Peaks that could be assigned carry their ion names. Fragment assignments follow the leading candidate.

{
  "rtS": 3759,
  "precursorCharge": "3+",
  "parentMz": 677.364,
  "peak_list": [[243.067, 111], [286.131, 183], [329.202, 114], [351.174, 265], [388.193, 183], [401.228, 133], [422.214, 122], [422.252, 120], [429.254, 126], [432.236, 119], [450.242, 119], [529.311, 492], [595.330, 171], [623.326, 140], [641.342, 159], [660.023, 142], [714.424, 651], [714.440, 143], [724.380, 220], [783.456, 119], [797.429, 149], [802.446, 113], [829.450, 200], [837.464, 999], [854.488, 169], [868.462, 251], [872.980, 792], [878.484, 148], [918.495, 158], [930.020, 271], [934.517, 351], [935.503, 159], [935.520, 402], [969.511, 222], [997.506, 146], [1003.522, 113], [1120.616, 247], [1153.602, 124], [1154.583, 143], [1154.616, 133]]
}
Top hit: no reliable match

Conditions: Protease: Asp-N. Which instrument? timsTOF fleX MALDI-2.